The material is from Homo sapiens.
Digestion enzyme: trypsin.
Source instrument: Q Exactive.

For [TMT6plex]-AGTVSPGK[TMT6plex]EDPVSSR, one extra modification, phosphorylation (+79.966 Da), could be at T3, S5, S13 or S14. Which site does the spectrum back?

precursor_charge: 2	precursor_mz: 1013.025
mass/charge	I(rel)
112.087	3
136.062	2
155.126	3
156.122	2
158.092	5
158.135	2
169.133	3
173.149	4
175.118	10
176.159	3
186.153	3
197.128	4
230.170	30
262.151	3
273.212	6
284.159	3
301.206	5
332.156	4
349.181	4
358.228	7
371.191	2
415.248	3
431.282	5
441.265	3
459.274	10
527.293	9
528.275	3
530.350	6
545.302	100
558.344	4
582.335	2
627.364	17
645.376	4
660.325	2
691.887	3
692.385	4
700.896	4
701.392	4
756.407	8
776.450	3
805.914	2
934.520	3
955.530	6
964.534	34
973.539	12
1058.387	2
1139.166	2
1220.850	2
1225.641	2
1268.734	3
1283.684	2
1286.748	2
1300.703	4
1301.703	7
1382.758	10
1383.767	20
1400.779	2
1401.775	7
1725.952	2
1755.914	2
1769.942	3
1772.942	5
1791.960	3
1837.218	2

S5 carries the modification: [TMT6plex]-AGTVS[Phospho]PGK[TMT6plex]EDPVSSR. It is S5, and not T3, that fits b3 at 459.274 and b4 at 558.344. The ion evidence from y3 at 349.181, y5 at 545.302 and y10 at 1300.703 matches a modified S5 and not a modification on S13. Ion evidence (y3 at 349.181, y5 at 545.302 and y10 at 1300.703) fits S5, not S14.

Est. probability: 99%
Marked peaks:
112.087 → R-NH3 immonium
158.092 → y1-NH3
169.133 → int PV-CO
175.118 → y1
197.128 → int PV
230.170 → whole tag
262.151 → y2
273.212 → a1
284.159 → int PVS
301.206 → b1
332.156 → y3-NH3
349.181 → y3
358.228 → b2
371.191 → int PVSS
431.282 → a3
441.265 → b3-H2O
459.274 → b3
527.293 → y5-H2O
528.275 → y5-NH3
530.350 → a4
545.302 → y5
558.344 → b4
627.364 → b5-H3PO4
660.325 → y6
691.887 → b10-H3PO4++
692.385 → b10-H3PO4++ M+1
756.407 → int PGK[TMT6plex]ED
1283.684 → y10-NH3
1300.703 → y10
1301.703 → y10 M+1
1382.758 → b10-H3PO4